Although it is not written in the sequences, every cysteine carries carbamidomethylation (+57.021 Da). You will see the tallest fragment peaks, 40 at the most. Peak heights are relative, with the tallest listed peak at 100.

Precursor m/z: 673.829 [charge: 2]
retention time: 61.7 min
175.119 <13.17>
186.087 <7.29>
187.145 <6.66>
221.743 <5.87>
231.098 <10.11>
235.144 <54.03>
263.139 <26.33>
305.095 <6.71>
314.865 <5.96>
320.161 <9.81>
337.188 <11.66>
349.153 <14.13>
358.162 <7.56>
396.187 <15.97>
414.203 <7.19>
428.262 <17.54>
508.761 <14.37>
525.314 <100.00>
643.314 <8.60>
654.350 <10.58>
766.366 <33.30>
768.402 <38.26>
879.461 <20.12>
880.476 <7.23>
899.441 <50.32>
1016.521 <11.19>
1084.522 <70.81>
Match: VYGQMNEPPGVR (99%)
Modified residues: none | Molecular formula: C58H91N17O18S | Calculated mass: 1345.6449 Da | Intensity explained: 69% | Bond coverage: 7 of 11 | Measured neutral mass: 1345.643 Da | Termini: one end was not made by the enzyme
Peak assignments: {"525.31": "y5", "1084.52": "y10", "235.14": "a2", "899.44": "y8", "768.40": "y7", "263.14": "b2", "428.26": "y4", "349.15": "YGQ internal", "175.12": "y1", "320.16": "b3", "186.09": "GQ internal"}

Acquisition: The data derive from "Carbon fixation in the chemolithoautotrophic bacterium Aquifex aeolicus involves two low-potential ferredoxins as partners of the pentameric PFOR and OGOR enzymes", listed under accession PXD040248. The sample derives from Aquifex aeolicus. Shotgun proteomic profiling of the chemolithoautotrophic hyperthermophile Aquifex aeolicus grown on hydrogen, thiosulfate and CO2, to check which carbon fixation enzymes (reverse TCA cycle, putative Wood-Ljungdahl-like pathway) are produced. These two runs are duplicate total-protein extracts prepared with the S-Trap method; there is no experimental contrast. Sample details: strain: VF5; material: cells; medium: SME mineral medium with thiosulfate under H2/CO2; time: late exponential phase; extract: total protein extract (5% SDS), S-Trap digestion. Proteolytic enzyme: trypsin. Mass spectrometer: Q Exactive. Fragmentation method: HCD.